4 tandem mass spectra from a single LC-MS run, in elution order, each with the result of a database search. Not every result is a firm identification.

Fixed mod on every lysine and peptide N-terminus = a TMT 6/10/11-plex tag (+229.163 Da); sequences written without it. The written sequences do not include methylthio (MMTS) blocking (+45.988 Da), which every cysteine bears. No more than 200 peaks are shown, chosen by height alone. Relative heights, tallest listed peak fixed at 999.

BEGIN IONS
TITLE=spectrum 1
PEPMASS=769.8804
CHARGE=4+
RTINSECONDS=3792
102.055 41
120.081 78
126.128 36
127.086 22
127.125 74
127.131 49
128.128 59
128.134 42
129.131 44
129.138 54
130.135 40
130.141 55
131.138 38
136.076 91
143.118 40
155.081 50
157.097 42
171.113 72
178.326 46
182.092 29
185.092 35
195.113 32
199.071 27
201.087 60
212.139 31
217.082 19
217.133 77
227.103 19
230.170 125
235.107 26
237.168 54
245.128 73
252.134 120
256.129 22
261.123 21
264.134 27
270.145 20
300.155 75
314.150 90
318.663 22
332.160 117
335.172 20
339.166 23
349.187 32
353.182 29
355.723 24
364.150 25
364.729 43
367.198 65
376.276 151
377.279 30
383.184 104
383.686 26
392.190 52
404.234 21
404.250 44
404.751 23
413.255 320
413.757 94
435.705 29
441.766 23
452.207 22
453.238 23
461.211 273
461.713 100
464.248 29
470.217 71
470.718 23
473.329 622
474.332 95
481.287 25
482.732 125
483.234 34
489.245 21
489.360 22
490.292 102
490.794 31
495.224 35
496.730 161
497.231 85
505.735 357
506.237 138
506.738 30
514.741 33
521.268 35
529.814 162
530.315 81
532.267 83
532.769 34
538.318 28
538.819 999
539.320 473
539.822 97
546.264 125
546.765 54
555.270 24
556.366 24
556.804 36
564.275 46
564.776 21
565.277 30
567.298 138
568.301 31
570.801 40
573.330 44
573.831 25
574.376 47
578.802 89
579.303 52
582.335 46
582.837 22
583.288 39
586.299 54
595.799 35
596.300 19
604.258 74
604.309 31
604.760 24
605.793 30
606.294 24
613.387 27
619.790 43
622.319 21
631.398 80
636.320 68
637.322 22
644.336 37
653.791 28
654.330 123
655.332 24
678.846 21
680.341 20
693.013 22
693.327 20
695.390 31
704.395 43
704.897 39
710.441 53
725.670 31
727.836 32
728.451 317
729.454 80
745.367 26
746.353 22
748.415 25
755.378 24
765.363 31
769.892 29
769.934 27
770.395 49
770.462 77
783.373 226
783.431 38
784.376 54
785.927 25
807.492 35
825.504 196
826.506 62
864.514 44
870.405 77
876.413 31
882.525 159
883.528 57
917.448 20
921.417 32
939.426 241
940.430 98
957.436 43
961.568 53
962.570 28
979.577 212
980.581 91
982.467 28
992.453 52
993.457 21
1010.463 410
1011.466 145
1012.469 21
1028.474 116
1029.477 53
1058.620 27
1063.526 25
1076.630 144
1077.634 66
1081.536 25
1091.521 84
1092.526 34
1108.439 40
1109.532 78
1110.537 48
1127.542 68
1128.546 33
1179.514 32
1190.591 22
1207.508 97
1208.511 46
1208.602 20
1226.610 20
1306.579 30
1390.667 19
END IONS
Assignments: 376.276 -> y1 | 473.329 -> y2 | 237.168 -> y2++ | 574.376 -> y3 | 631.398 -> y4 | 728.451 -> y5 | 364.729 -> y5++ | 825.504 -> y6 | 413.255 -> y6++ | 882.525 -> y7 | 441.766 -> y7++ | 979.577 -> y8 | 490.292 -> y8++ | 1076.630 -> y9 | 538.819 -> y9++ | 582.335 -> y10++ | 704.395 -> y12++ | 785.927 -> y13++ | 404.234 -> b2 | 567.298 -> b3 | 654.330 -> b4 | 783.373 -> b5 | 870.405 -> b6 | 1108.439 -> b8 | 1207.508 -> b9 | 1306.579 -> b10 | 556.366 -> y3-H2O | 613.387 -> y4-H2O | 710.441 -> y5-H2O | 355.723 -> y5-H2O++ | 807.492 -> y6-H2O | 404.250 -> y6-H2O++ | 864.514 -> y7-H2O | 961.568 -> y8-H2O | 481.287 -> y8-H2O++ | 1058.620 -> y9-H2O | 529.814 -> y9-H2O++ | 573.330 -> y10-H2O++ | 695.390 -> y12-H2O++ | 636.320 -> b4-H2O | 939.426 -> b7-H3PO4 | 1010.463 -> b8-H3PO4 | 1109.532 -> b9-H3PO4 | 1208.602 -> b10-H3PO4 | 755.378 -> a5 | 1179.514 -> a9 | 127.086 -> internal-PG-CO | 143.118 -> internal-AV-CO | 155.081 -> internal-PG | 157.097 -> internal-SP-CO | 171.113 -> internal-AV | 185.092 -> internal-SP | 195.113 -> internal-PP | 199.071 -> internal-SE-H2O | 201.087 -> internal-AE | 217.082 -> internal-SE | 217.133 -> internal-PF-CO | 235.107 -> internal-FS | 245.128 -> internal-PF | 252.134 -> internal-PPG | 256.129 -> internal-PGT | 261.123 -> internal-YP | 300.155 -> internal-VAE | 314.150 -> internal-PFS-H2O | 332.160 -> internal-PFS | 339.166 -> internal-SPPG | 349.187 -> internal-PPGP | 353.182 -> internal-PPGT | 364.150 -> internal-AEY | 495.224 -> internal-YPFS | 583.288 -> internal-PFSPPG | 102.055 -> imm. E | 120.081 -> imm. F | 136.076 -> imm. Y | 230.170 -> tag ion | 126.128 -> reporter ion | 127.125 -> reporter ion | 127.131 -> reporter ion | 128.128 -> reporter ion | 128.134 -> reporter ion | 129.131 -> reporter ion | 129.138 -> reporter ion | 130.135 -> reporter ion | 130.141 -> reporter ion | 131.138 -> reporter ion | 377.279 -> y1 isotope | 404.751 -> y6-H2O++ isotope | 413.757 -> y6++ isotope | 474.332 -> y2 isotope | 490.794 -> y8++ isotope | 530.315 -> y9-H2O++ isotope | 539.320 -> y9++ isotope | 539.822 -> y9++ 2nd isotope | 568.301 -> b3 isotope | 573.831 -> y10-H2O++ isotope | 582.837 -> y10++ isotope | 637.322 -> b4-H2O isotope | 655.332 -> b4 isotope | 704.897 -> y12++ isotope | 729.454 -> y5 isotope | 784.376 -> b5 isotope | 826.506 -> y6 isotope | 883.528 -> y7 isotope | 940.430 -> b7-H3PO4 isotope | 962.570 -> y8-H2O isotope | 980.581 -> y8 isotope | 1011.466 -> b8-H3PO4 isotope | 1012.469 -> b8-H3PO4 2nd isotope | 1077.634 -> y9 isotope | 1110.537 -> b9-H3PO4 isotope | 1208.511 -> b9 isotope
Sequence: SSYSESS[+79.9663]AVVAEYPFSPPGPPGTPK (high); else SSYSESSAVVAEYPFS[+79.9663]PPGPPGTPK (very low)

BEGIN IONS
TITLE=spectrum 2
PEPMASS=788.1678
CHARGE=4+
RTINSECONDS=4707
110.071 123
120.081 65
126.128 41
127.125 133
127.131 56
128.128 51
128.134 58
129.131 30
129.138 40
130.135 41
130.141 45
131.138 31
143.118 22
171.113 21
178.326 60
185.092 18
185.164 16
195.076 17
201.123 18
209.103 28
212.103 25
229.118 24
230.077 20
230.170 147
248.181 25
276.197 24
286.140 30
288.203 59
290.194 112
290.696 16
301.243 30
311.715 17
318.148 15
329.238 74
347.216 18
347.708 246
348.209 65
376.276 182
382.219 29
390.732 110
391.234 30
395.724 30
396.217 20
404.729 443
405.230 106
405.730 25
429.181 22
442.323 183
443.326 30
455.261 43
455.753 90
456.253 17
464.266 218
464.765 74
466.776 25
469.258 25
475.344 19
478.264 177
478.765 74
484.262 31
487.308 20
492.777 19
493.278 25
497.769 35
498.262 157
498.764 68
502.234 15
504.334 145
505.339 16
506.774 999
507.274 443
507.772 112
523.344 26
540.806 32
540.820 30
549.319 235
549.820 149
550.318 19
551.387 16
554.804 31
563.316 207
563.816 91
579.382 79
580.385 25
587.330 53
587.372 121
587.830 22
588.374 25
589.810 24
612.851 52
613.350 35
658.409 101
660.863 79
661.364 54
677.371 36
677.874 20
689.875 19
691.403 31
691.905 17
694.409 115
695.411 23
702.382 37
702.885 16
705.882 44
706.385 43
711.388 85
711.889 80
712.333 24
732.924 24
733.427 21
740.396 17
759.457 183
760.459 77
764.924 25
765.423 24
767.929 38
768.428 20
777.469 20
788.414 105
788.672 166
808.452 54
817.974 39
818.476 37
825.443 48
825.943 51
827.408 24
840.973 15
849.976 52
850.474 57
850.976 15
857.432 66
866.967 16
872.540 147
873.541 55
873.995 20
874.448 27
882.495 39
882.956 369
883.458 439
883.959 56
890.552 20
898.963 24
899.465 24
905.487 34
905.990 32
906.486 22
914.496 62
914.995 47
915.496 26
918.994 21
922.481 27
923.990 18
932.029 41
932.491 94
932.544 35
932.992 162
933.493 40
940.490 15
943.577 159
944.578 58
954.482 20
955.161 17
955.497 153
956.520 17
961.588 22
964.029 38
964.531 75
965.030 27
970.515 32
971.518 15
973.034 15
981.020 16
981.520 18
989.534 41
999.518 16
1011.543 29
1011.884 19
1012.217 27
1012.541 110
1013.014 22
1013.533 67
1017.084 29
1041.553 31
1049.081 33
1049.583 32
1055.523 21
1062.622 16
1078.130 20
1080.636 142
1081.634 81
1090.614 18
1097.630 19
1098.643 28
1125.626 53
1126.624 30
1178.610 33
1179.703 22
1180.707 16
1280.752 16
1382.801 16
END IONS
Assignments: 376.276 -> y1 | 504.334 -> y2 | 857.432 -> y5 | 970.515 -> y6 | 1041.553 -> y7 | 1178.610 -> y8 | 589.810 -> y8++ | 689.875 -> y10++ | 740.396 -> y11++ | 898.963 -> y14++ | 1013.014 -> y16++ | 329.238 -> b1 | 442.323 -> b2 | 579.382 -> b3 | 290.194 -> b3++ | 694.409 -> b4 | 347.708 -> b4++ | 808.452 -> b5 | 404.729 -> b5++ | 478.264 -> b6++ | 1012.541 -> b7 | 506.774 -> b7++ | 1125.626 -> b8 | 563.316 -> b8++ | 612.851 -> b9++ | 677.371 -> b10++ | 705.882 -> b11++ | 487.308 -> y2-NH3 | 587.372 -> y3-H3PO4 | 658.409 -> y4-H3PO4 | 759.457 -> y5-H3PO4 | 872.540 -> y6-H3PO4 | 943.577 -> y7-H3PO4 | 1080.636 -> y8-H3PO4 | 540.820 -> y8-H3PO4++ | 1179.703 -> y9-H3PO4 | 1280.752 -> y10-H3PO4 | 691.403 -> y11-H3PO4++ | 764.924 -> y12-H3PO4++ | 849.976 -> y14-H3PO4++ | 866.967 -> y14-CH4SO++ | 914.496 -> y15-H3PO4++ | 954.482 -> y15-H2O++ | 964.029 -> y16-H3PO4++ | 981.020 -> y16-CH4SO++ | 1049.081 -> y18-H3PO4++ | 395.724 -> b5-H2O++ | 396.217 -> b5-NH3++ | 469.258 -> b6-H2O++ | 497.769 -> b7-H2O++ | 498.262 -> b7-NH3++ | 554.804 -> b8-NH3++ | 301.243 -> a1 | 551.387 -> a3 | 1097.630 -> a8 | 143.118 -> internal-GI-CO | 171.113 -> internal-GI | 201.123 -> internal-TV | 209.103 -> internal-HA | 229.118 -> internal-VE | 230.077 -> internal-DN | 286.140 -> internal-VEG | 318.148 -> internal-GLM[+15.9949] | 110.071 -> imm. H | 120.081 -> imm. F | 230.170 -> tag ion | 126.128 -> reporter ion | 127.125 -> reporter ion | 127.131 -> reporter ion | 128.128 -> reporter ion | 128.134 -> reporter ion | 129.131 -> reporter ion | 129.138 -> reporter ion | 130.135 -> reporter ion | 130.141 -> reporter ion | 131.138 -> reporter ion | 290.696 -> b3++ isotope | 348.209 -> b4++ isotope | 405.230 -> b5++ isotope | 405.730 -> b5++ 2nd isotope | 443.326 -> b2 isotope | 478.765 -> b6++ isotope | 498.764 -> b7-NH3++ isotope | 505.339 -> y2 isotope | 507.274 -> b7++ isotope | 507.772 -> b7++ 2nd isotope | 563.816 -> b8++ isotope | 580.385 -> b3 isotope | 588.374 -> y3-H3PO4 isotope | 613.350 -> b9++ isotope | 677.874 -> b10++ isotope | 691.905 -> y11-H3PO4++ isotope | 695.411 -> b4 isotope | 706.385 -> b11++ isotope | 760.459 -> y5-H3PO4 isotope | 765.423 -> y12-H3PO4++ isotope | 850.474 -> y14-H3PO4++ isotope | 850.976 -> y14-H3PO4++ 2nd isotope | 873.541 -> y6-H3PO4 isotope | 899.465 -> y14++ isotope | 914.995 -> y15-H3PO4++ isotope | 915.496 -> y15-H3PO4++ 2nd isotope | 944.578 -> y7-H3PO4 isotope | 964.531 -> y16-H3PO4++ isotope | 965.030 -> y16-H3PO4++ 2nd isotope | 971.518 -> y6 isotope | 981.520 -> y16-CH4SO++ isotope | 1049.583 -> y18-H3PO4++ isotope | 1081.634 -> y8-H3PO4 isotope | 1126.624 -> b8 isotope | 1180.707 -> y9-H3PO4 isotope
Sequence: VIHDNFGIVEGLM[+15.9949]TTVHAITAT[+79.9663]QK (very high)

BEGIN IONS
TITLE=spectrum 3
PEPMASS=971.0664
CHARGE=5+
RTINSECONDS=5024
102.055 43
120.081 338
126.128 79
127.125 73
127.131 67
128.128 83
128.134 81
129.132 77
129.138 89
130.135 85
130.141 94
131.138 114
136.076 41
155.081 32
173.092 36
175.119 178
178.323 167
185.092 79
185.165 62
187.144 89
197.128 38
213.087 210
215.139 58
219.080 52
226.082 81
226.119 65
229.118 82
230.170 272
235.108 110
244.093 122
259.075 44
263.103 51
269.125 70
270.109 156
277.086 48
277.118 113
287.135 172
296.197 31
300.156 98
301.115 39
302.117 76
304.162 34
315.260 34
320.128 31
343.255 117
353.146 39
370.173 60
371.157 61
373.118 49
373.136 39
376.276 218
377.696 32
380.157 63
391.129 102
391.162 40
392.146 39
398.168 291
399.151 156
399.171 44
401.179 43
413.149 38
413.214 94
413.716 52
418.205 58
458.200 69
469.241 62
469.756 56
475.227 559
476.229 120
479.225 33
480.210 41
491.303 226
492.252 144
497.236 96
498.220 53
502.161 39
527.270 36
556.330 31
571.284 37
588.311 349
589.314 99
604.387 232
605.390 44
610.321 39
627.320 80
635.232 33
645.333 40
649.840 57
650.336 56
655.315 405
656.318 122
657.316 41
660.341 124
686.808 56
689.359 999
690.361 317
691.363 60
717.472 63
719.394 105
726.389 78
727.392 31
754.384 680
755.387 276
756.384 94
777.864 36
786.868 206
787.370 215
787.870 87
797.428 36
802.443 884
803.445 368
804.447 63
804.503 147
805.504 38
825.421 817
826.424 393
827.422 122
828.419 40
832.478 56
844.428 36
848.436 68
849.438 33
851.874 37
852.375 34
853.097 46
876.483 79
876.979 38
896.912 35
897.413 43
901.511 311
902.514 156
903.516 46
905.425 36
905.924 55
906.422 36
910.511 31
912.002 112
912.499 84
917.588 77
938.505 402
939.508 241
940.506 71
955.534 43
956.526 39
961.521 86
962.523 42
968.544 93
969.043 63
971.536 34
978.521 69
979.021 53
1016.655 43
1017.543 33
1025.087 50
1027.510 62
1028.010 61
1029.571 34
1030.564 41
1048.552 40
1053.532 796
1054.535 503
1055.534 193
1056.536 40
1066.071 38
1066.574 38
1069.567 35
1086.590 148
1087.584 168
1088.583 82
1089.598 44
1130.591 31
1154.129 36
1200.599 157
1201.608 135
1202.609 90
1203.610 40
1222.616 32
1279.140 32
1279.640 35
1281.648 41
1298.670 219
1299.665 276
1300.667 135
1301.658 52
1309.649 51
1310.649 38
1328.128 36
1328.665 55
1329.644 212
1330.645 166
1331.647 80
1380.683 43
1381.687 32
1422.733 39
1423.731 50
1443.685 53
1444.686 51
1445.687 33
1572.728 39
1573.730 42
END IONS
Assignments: 175.119 -> y1 | 304.162 -> y2 | 418.205 -> y3 | 475.227 -> y4 | 588.311 -> y5 | 689.359 -> y6 | 802.443 -> y7 | 901.511 -> y8 | 1029.571 -> y9 | 1086.590 -> y10 | 1298.670 -> y12 | 649.840 -> y12++ | 797.428 -> y19+++ | 343.255 -> b1 | 492.252 -> b2 | 655.315 -> b3 | 754.384 -> b4 | 825.421 -> b5 | 938.505 -> b6 | 1053.532 -> b7 | 1200.599 -> b8 | 1329.644 -> b9 | 1443.685 -> b10 | 1572.728 -> b11 | 287.135 -> y2-NH3 | 401.179 -> y3-NH3 | 458.200 -> y4-NH3 | 571.284 -> y5-NH3 | 1069.567 -> y10-NH3 | 1281.648 -> y12-NH3 | 1066.071 -> y17-NH3++ | 1130.591 -> y18-NH3++ | 315.260 -> a1 | 627.320 -> a3 | 726.389 -> a4 | 910.511 -> a6 | 155.081 -> internal-AT-H2O | 173.092 -> internal-AT | 185.092 -> internal-PD-CO | 187.144 -> internal-IT-CO | 197.128 -> internal-IT-H2O | 213.087 -> internal-PD | 215.139 -> internal-IT | 219.080 -> internal-M[+15.9949]A | 226.082 -> internal-EN-H2O | 229.118 -> internal-LD | 235.108 -> internal-DF-CO | 244.093 -> internal-EN | 259.075 -> internal-EM[+15.9949]-H2O | 263.103 -> internal-DF | 270.109 -> internal-PDG | 277.086 -> internal-EM[+15.9949] | 277.118 -> internal-FE | 300.156 -> internal-ALD | 301.115 -> internal-DGQ | 302.117 -> internal-M[+15.9949]AT-H2O | 320.128 -> internal-M[+15.9949]AT | 373.118 -> internal-NEM[+15.9949]-H2O | 373.136 -> internal-ENE | 391.129 -> internal-NEM[+15.9949] | 391.162 -> internal-FEN | 392.146 -> internal-DFE | 398.168 -> internal-PDGQ | 497.236 -> internal-PDGQV | 610.321 -> internal-PDGQVI | 102.055 -> imm. E | 120.081 -> imm. F | 136.076 -> imm. Y | 230.170 -> tag ion | 126.128 -> reporter ion | 127.125 -> reporter ion | 127.131 -> reporter ion | 128.128 -> reporter ion | 128.134 -> reporter ion | 129.132 -> reporter ion | 129.138 -> reporter ion | 130.135 -> reporter ion | 130.141 -> reporter ion | 131.138 -> reporter ion | 399.171 -> internal-PDGQ isotope | 476.229 -> y4 isotope | 589.314 -> y5 isotope | 650.336 -> y12++ isotope | 656.318 -> b3 isotope | 657.316 -> b3 2nd isotope | 690.361 -> y6 isotope | 691.363 -> y6 2nd isotope | 727.392 -> a4 isotope | 755.387 -> b4 isotope | 756.384 -> b4 2nd isotope | 803.445 -> y7 isotope | 804.447 -> y7 2nd isotope | 826.424 -> b5 isotope | 827.422 -> b5 2nd isotope | 828.419 -> b5 3rd isotope | 902.514 -> y8 isotope | 903.516 -> y8 2nd isotope | 939.508 -> b6 isotope | 940.506 -> b6 2nd isotope | 1054.535 -> b7 isotope | 1055.534 -> b7 2nd isotope | 1056.536 -> b7 3rd isotope | 1066.574 -> y17-NH3++ isotope | 1201.608 -> b8 isotope | 1202.609 -> b8 2nd isotope | 1203.610 -> b8 3rd isotope | 1299.665 -> y12 isotope | 1300.667 -> y12 2nd isotope | 1330.645 -> b9 isotope | 1331.647 -> b9 2nd isotope | 1444.686 -> b10 isotope | 1445.687 -> b10 2nd isotope | 1573.730 -> b11 isotope
Sequence: LCYVALDFENEM[+15.9949]ATAAS[+79.9663]SSSLEKSYELPDGQVITIGNER (very low); else LCYVALDFENEM[+15.9949]ATAASS[+79.9663]SSLEKSYELPDGQVITIGNER (very low); else LCYVALDFENEM[+15.9949]ATAASSS[+79.9663]SLEKSYELPDGQVITIGNER (very low); else LCYVALDFENEM[+15.9949]ATAASSSS[+79.9663]LEKSYELPDGQVITIGNER (very low)

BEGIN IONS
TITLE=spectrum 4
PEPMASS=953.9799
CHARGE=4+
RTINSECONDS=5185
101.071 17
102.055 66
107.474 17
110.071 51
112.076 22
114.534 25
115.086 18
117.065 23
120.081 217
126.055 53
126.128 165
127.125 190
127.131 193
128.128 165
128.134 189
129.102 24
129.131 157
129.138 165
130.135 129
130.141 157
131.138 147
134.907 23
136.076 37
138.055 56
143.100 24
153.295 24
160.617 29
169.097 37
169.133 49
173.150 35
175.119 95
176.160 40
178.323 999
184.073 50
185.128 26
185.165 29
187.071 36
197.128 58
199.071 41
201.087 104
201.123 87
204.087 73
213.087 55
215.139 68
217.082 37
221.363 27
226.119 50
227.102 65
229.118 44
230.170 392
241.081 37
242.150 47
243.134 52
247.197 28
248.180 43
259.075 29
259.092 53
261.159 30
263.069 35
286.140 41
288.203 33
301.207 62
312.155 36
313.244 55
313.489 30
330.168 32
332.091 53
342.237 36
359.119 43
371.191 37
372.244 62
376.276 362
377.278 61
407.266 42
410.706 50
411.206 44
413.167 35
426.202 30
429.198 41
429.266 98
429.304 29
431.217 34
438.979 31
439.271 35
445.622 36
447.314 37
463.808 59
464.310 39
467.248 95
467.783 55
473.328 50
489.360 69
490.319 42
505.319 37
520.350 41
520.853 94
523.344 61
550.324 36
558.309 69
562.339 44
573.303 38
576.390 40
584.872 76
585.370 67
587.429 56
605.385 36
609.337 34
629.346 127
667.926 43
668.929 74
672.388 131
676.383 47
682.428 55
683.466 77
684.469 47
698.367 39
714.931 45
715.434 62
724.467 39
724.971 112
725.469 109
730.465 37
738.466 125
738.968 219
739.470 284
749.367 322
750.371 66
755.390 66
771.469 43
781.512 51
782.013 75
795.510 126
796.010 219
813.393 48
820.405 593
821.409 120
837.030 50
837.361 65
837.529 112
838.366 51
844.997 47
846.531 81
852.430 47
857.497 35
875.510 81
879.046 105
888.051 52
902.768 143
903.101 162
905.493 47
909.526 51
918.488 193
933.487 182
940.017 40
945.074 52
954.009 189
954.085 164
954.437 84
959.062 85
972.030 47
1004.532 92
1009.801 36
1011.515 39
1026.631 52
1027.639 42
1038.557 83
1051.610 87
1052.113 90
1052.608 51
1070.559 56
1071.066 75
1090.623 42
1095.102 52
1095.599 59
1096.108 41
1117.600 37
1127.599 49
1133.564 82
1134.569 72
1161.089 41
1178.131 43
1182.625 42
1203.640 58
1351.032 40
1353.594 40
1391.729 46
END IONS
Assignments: 175.119 -> y1 | 288.203 -> y2 | 676.383 -> y5 | 1090.623 -> y9 | 1011.515 -> y14++ | 301.207 -> b1 | 372.244 -> b2 | 749.367 -> b5 | 820.405 -> b6 | 933.487 -> b7 | 1004.532 -> b8 | 1133.564 -> b9 | 725.469 -> y6-CH4SO | 1026.631 -> y9-CH4SO | 905.493 -> a7 | 101.071 -> imm. Q | 102.055 -> imm. E | 120.081 -> imm. F | 136.076 -> imm. Y | 230.170 -> tag ion | 126.128 -> reporter ion | 127.125 -> reporter ion | 127.131 -> reporter ion | 128.128 -> reporter ion | 128.134 -> reporter ion | 129.131 -> reporter ion | 129.138 -> reporter ion | 130.135 -> reporter ion | 130.141 -> reporter ion | 131.138 -> reporter ion | 750.371 -> b5 isotope | 821.409 -> b6 isotope | 1027.639 -> y9-CH4SO isotope | 1134.569 -> b9 isotope
Sequence: AAFDDAIAELDTLSEESY[+79.9663]KDSTLIM[+15.9949]QLLR (low); else AAFDDAIAELDTLSEES[+79.9663]YKDSTLIM[+15.9949]QLLR (very low); else AAFDDAIAELDTLS[+79.9663]EESYKDSTLIM[+15.9949]QLLR (very low)

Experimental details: Organism of origin: Mus musculus. Conditions of this sample: strain: C57BL/6J; material: quadriceps muscle; extract: TiO2 phosphopeptide enrichment (acetyl-lysine flow-through); sex: male; mixed groups: young, aged, aged + Corylin, pooled reference. Proteins were cut into peptides with trypsin. MS/MS acquired on Orbitrap Fusion Lumos.